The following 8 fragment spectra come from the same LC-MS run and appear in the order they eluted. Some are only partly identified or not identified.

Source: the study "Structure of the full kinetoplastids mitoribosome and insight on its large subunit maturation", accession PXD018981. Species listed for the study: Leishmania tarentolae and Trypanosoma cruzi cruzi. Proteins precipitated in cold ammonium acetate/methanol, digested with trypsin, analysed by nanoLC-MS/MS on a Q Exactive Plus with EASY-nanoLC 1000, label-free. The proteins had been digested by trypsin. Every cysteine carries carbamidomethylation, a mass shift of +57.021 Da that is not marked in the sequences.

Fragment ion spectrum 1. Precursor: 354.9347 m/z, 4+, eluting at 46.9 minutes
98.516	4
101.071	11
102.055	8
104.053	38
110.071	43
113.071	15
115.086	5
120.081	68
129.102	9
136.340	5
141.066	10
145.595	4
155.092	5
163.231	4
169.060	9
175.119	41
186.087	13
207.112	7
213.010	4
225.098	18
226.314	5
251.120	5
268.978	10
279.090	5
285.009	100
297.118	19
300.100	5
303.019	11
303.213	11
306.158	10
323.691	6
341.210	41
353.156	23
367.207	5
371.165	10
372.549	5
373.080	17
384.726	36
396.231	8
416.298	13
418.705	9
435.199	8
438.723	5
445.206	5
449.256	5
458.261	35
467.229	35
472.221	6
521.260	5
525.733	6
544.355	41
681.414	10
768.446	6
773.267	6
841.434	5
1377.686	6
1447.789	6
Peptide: QGQGMFSHQLKR, 0.99
Cleavages seen: 9 of 11
Ions assigned: 175.119 y1 +R, 303.213 y2 +K, 416.298 y3 +L, 544.355 y4 +Q, 681.414 y5 +H, 341.210 y5^2, 768.446 y6 +S, 384.726 y6^2, 458.261 y7^2 +F, 186.087 b2 +QG, 371.165 b4 +QG, 449.256 y7-H2O^2, 169.060 b2-NH3, 297.118 b3-NH3, 353.156 b4-H2O, 101.071 a1, 225.098 int. SH, 104.053 immonium M, 110.071 immonium H, 120.081 immonium F

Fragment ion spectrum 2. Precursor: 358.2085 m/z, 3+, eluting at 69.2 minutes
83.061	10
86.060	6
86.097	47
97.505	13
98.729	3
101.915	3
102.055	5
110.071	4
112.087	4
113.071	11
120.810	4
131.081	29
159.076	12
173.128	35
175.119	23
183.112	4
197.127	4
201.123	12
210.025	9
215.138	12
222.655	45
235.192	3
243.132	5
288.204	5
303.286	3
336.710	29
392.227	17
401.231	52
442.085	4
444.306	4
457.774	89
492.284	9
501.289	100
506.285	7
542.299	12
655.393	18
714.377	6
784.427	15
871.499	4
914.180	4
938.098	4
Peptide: ASLELDRIR, 0.99
Cleavages seen: 7 of 8
Ions assigned: 175.119 y1 +R, 288.204 y2 +I, 444.306 y3 +R, 222.655 y3^2, 336.710 y5^2 +LD, 401.231 y6^2 +E, 457.774 y7^2 +L, 501.289 y8^2 +S, 159.076 b2 +AS, 542.299 y4-NH3, 655.393 y5-NH3, 784.427 y6-NH3, 392.227 y6-H2O^2, 492.284 y8-H2O^2, 131.081 a2, 173.128 int. SL-CO, 183.112 int. SL-H2O, 201.123 int. SL, 215.138 int. LE-CO, 243.132 int. LE, 86.097 immonium L/I, 102.055 immonium E, 112.087 immonium R-NH3

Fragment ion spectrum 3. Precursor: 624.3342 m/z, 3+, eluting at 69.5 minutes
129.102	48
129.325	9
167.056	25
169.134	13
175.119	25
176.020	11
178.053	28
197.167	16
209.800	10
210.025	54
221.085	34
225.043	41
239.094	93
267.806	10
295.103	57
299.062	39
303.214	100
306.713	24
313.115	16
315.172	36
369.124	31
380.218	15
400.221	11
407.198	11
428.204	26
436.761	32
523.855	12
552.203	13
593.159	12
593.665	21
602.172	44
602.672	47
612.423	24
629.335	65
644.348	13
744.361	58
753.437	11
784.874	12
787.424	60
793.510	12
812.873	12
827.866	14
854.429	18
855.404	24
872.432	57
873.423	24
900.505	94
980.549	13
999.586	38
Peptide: FGLGRQGALVQDGGPDKR, 0.90
Cleavages seen: 7 of 17
Ions assigned: 175.119 y1 +R, 303.214 y2 +K, 629.335 y6, 315.172 y6^2, 744.361 y7 +D, 872.432 y8 +Q, 787.424 b8, 900.505 b9 +L, 999.586 b10 +V, 855.404 y8-NH3, 428.204 y8-NH3^2

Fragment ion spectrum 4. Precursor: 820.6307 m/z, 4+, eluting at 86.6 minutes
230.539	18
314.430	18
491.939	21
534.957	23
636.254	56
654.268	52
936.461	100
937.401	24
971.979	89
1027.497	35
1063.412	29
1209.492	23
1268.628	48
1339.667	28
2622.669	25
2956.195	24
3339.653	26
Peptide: EGAMHQPGESGQQAGSSSTIAGKETWSQFSAK, 0.60
Ions assigned: 1268.628 y11, 1339.667 y12 +A, 936.461 y18^2, 971.979 y19^2 +A, 654.268 b6, 1209.492 b12, 1027.497 y20-NH3^2, 636.254 b6-H2O

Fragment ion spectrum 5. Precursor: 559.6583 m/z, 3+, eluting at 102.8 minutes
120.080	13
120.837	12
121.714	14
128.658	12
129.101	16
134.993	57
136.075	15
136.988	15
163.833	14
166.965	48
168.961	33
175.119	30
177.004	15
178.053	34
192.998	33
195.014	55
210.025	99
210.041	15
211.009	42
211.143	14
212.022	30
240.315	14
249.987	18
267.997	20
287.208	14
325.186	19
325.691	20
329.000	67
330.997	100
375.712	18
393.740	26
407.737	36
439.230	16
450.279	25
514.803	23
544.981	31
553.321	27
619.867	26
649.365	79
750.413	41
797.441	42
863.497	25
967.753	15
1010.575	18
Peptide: SRRGLPFITPLYTR, 0.90
Cleavages seen: 5 of 13
Ions assigned: 175.119 y1 +R, 439.230 y3 +YT, 649.365 y5 +PL, 325.186 y5^2, 750.413 y6 +T, 375.712 y6^2, 863.497 y7 +I, 407.737 b7^2, 514.803 b9^2 +IT, 619.867 b11^2 +PL, 553.321 b5-NH3, 325.691 b6-NH3^2, 797.441 b7-NH3, 120.080 immonium F, 136.075 immonium Y

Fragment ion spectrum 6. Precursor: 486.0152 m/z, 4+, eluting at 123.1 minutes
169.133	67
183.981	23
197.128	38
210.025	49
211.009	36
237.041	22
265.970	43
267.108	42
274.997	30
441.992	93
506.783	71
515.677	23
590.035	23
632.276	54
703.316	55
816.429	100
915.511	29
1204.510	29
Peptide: HEFFAALLPVFAGKHEK, 0.90
Cleavages seen: 6 of 16
Ions assigned: 816.429 y7, 915.511 y8 +V, 506.783 y9^2 +P, 267.108 b2 +HE, 632.276 b5 +FFA, 703.316 b6 +A, 169.133 int. PV-CO, 197.128 int. PV

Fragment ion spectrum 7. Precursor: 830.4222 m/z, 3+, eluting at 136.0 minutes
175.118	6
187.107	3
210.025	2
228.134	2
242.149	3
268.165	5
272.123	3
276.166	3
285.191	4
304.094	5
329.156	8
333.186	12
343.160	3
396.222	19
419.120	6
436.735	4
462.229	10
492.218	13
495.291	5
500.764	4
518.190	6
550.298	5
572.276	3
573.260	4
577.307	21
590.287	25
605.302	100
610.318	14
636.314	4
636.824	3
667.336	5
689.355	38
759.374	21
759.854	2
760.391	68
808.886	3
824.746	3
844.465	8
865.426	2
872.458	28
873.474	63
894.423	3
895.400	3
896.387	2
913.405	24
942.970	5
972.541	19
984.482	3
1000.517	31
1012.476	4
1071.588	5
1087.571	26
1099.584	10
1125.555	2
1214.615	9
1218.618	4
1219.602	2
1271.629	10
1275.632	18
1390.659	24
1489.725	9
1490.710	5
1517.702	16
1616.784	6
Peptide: RGDYIPGLQVDGMDVLAVQEGTR, 0.99
Cleavages seen: 19 of 22
Ions assigned: 175.118 y1 +R, 276.166 y2 +T, 333.186 y3 +G, 462.229 y4 +E, 590.287 y5 +Q, 689.355 y6 +V, 760.391 y7 +A, 873.474 y8 +L, 972.541 y9 +V, 1087.571 y10 +D, 1218.618 y11 +M, 1275.632 y12 +G, 1390.659 y13 +D, 1489.725 y14 +V, 942.970 y18^2, 329.156 b3 +RGD, 492.218 b4 +Y, 605.302 b5 +I, 759.374 b7 +PG, 872.458 b8 +L, 436.735 b8^2, 1000.517 b9 +Q, 500.764 b9^2, 1099.584 b10 +V, 550.298 b10^2, 1214.615 b11 +D, 1271.629 b12 +G, 636.314 b12^2, 1517.702 b14 +MD, 1616.784 b15 +V, 808.886 b15^2, 865.426 b16^2 +L, 572.276 y5-H2O, 573.260 y5-NH3, 577.307 a5, 844.465 a8, 1071.588 a10, 824.746 precursor-NH3^3, 228.134 int. QV, 242.149 int. LQ, 268.165 int. IPG, 272.123 int. VDG, 304.094 int. DGM, 343.160 int. QVD, 396.222 int. PGLQ, 419.120 int. DGMD, 495.291 int. PGLQV, 610.318 int. PGLQVD

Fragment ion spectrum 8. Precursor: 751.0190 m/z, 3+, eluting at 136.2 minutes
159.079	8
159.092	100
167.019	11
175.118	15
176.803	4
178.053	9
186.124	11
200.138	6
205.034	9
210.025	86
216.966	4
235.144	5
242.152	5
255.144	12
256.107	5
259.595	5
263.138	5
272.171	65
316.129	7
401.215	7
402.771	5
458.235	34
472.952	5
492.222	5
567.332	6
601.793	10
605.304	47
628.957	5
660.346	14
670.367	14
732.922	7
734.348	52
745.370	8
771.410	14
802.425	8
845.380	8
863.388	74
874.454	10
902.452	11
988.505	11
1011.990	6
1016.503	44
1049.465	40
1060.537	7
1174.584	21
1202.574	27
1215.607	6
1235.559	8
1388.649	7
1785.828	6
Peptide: VRWVETMNWWEEFGEPR, 0.99
Cleavages seen: 12 of 16
Ions assigned: 175.118 y1 +R, 272.171 y2 +P, 401.215 y3 +E, 458.235 y4 +G, 605.304 y5 +F, 734.348 y6 +E, 863.388 y7 +E, 1049.465 y8 +W, 1235.559 y9 +W, 670.367 b5, 771.410 b6 +T, 902.452 b7 +M, 1016.503 b8 +N, 1202.574 b9 +W, 601.793 b9^2, 1388.649 b10 +W, 255.144 y2-NH3, 845.380 y7-H2O, 874.454 a7, 988.505 a8, 1174.584 a9, 316.129 int. WE, 159.092 immonium W